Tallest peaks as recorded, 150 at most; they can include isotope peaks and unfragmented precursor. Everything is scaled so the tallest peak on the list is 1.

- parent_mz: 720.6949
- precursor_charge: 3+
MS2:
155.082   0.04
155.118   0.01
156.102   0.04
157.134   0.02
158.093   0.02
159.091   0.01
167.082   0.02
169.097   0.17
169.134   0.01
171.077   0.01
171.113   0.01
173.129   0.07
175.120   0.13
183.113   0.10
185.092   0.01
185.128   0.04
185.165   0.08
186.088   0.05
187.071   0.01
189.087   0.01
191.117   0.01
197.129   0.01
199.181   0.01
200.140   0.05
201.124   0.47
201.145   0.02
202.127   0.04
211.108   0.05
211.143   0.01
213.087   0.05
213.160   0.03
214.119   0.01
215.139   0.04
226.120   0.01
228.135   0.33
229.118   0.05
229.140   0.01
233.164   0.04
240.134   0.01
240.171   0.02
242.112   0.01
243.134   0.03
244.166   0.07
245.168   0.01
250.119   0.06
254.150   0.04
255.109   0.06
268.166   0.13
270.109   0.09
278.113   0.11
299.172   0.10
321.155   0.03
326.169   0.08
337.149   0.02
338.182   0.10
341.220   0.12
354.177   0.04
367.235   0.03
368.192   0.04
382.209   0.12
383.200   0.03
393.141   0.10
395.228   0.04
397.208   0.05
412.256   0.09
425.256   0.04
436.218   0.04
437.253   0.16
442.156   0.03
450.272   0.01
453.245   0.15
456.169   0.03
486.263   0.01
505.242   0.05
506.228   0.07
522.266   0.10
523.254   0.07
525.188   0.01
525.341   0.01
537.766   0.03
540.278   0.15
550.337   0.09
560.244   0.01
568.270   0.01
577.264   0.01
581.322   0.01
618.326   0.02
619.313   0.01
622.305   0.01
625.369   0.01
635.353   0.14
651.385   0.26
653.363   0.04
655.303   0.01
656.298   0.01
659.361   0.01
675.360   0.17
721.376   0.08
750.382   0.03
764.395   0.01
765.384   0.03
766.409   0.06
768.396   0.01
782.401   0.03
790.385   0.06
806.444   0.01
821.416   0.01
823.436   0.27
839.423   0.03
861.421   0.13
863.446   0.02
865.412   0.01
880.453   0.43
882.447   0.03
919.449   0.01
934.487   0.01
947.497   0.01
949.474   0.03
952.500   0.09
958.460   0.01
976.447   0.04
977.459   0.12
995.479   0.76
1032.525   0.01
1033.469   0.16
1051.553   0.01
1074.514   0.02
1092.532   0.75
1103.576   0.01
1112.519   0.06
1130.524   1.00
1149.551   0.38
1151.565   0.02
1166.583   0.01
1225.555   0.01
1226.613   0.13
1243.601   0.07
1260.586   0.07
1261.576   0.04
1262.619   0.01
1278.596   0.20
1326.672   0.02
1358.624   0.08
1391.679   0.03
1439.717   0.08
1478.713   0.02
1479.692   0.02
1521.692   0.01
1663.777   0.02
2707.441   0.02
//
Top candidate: INLAINYDLPGDADSYLHR (prob. 0.99)
Mods: none | Elemental formula: C96H146N26O31 | Theoretical neutral mass: 2159.0647 Da | Explained intensity: 30% | Bonds covered: 15 of 18 | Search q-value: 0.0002 | Order not shown by the fragments: I1-N2, S15-Y16, L17-H18
Assigned peaks: 175.120 y1, 425.256 y3, 675.360 y5, 338.182 y5++, 790.385 y6, 861.421 y7, 976.447 y8, 1033.469 y9, 1130.524 y10, 1243.601 y11, 622.305 y11++, 1358.624 y12, 1521.692 y13, 228.135 b2, 341.220 b3, 412.256 b4, 525.341 b5, 158.093 y1-NH3, 1112.519 y10-H2O, 958.460 y17-NH3++, 211.108 b2-NH3, 395.228 b4-NH3, 200.140 a2, 268.166 LPG internal, 270.109 PGD internal, 299.172 NLA internal, 326.169 DLP internal, 393.141 NYD internal, 506.228 INYD internal, 201.145 a2 M+1, 229.140 b2 M+1

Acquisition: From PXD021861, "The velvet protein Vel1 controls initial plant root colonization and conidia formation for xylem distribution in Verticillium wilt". Biological source: Verticillium dahliae JR2. The proteins underwent trypsin digestion. Note that the instrument was Q Exactive HF. Fragment peaks have been charge-reduced to 1+ wherever their charge could be determined.